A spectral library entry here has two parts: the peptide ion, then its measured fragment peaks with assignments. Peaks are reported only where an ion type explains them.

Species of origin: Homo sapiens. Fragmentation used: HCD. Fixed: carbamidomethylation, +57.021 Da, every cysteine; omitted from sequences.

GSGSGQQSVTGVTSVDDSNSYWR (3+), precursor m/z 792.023
129.10 [11] internal-GV-28,
136.08 [8] Imm-Y,
145.06 [4] b2,
157.10 [5] internal-GV,
159.08 [3] internal-TG,
159.11 [13] internal-SV-28,
161.09 [4] internal-TS-28,
171.08 [6] internal-TS-18,
175.12 [19] y1,
184.07 [4] b3-18,
187.11 [9] internal-SV,
189.09 [7] internal-TS,
201.12 [4] internal-VT,
240.13 [5] internal-VTG-18,
258.15 [7] internal-VTG,
289.11 [5] b4,
302.14 [3] internal-SVD,
359.19 [5] internal-TGVT,
361.20 [17] y2,
403.18 [5] internal-TSVD,
456.18 [5] b6-18,
474.19 [4] b6,
524.26 [12] y3,
584.24 [4] b7-18,
602.25 [6] b7,
611.29 [14] y4,
671.28 [3] b8-18,
708.31 [4] y5-17,
725.34 [15] y5,
770.34 [8] b9-18,
788.35 [9] b9,
795.35 [4] y6-17,
812.37 [31] y6,
871.39 [5] b10-18,
889.41 [7] b10,
927.40 [34] y7,
946.42 [19] b11,
1024.42 [6] y8-18,
1025.40 [10] y8-17,
1027.48 [7] b12-18,
1042.42 [100] y8,
1045.48 [9] b12,
1128.53 [4] b13-18,
1141.49 [20] y9,
1215.56 [6] b14-18,
1228.53 [24] y10,
1329.57 [12] y11
Conf.: secure

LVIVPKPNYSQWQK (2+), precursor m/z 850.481
129.10 [19] y1-18,
130.09 [2] y1-17,
136.08 [5] Imm-Y,
147.11 [5] y1,
159.09 [6] Imm-W,
185.17 [26] a2,
213.16 [72] b2,
216.10 [1] internal-SQ,
226.16 [24] internal-PK,
257.16 [2] y2-18,
258.14 [2] y2-17,
275.17 [3] y2,
312.23 [3] internal-VIV,
325.23 [2] internal-VPK,
326.25 [68] b3,
397.32 [5] a4,
425.31 [10] b4,
461.25 [7] y3,
525.76 [6] y8(2+),
589.31 [1] y4,
589.80 [3] y9(2+),
629.82 [2] y10-17(2+),
638.33 [35] y10(2+),
676.35 [5] y5,
687.87 [13] y11(2+),
744.41 [10] y12(2+),
1033.48 [3] y8-17,
1050.51 [53] y8,
1178.60 [5] y9,
1257.64 [2] y10-18,
1258.64 [7] y10-17,
1275.65 [100] y10,
1374.73 [8] y11,
1487.80 [5] y12,
1488.81 [5] y12 13C
Conf.: secure

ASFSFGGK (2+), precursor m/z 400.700
120.08 [84] Imm-F,
129.10 [17] y1-18,
130.09 [7] y1-17,
131.08 [37] a2,
141.07 [1] b2-18,
147.11 [11] y1,
159.08 [32] b2,
186.12 [6] y2-18,
204.13 [16] y2,
207.11 [43] internal-SF-28,
217.10 [3] internal-SF-18,
235.11 [17] internal-SF,
243.15 [2] y3-18,
261.16 [45] y3,
262.12 [1] internal-FGG,
288.14 [5] b3-18,
292.13 [1] internal-SFG,
304.13 [4] internal-SFS-18,
321.67 [5] y6(2+),
322.14 [1] internal-SFS,
349.15 [1] internal-SFGG,
356.18 [3] y7-18(2+),
390.22 [1] y4-18,
408.22 [44] y4,
439.20 [2] internal-FSFG,
477.25 [6] y5-18,
495.26 [100] y5,
624.32 [6] y6-18,
642.32 [94] y6,
711.34 [8] y7-18,
729.36 [46] y7
Conf.: secure